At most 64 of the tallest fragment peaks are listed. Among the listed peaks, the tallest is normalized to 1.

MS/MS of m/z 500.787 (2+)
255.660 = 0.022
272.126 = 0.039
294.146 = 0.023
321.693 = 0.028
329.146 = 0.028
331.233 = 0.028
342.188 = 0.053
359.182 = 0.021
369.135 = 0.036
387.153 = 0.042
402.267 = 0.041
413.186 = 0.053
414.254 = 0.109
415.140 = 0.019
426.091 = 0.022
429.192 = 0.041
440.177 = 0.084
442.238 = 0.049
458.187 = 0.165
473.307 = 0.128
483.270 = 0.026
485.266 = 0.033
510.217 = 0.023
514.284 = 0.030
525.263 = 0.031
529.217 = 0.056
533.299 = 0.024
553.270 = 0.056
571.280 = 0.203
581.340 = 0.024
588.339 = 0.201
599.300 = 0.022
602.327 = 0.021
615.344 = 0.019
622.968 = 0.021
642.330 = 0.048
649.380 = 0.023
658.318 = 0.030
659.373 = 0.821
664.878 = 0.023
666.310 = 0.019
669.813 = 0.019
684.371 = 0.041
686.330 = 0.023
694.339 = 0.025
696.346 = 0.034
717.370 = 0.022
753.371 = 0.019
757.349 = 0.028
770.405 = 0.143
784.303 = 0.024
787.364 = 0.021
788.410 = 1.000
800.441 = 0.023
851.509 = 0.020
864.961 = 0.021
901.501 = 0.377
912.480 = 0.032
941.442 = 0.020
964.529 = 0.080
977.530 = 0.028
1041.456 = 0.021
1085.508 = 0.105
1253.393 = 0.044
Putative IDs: {"VLEADAAIAK": "99%"}
Chemical formula: C44H77N11O15 | Matched intensity: 57% | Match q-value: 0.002 | Protein match: Periplakin (PPL, O60437) | Position in protein: 84-93 | Organism: Homo sapiens | Measured neutral mass: 999.559 Da | Order not shown by the fragments: I8-K10
Explained peaks:
329.146 → int. ADAA
331.233 → y3
387.153 → int. EADA
402.267 → y4
473.307 → y5
588.339 → y6
599.300 → b6
659.373 → y7
770.405 → y8-H2O
788.410 → y8
901.501 → y9

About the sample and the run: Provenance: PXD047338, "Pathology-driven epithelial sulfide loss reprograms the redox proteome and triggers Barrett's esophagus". organism=Homo sapiens. Recorded for this sample: material: esophageal biopsy. Proteins were cut into peptides with trypsin. Acquisition was done on timsTOF Pro 2.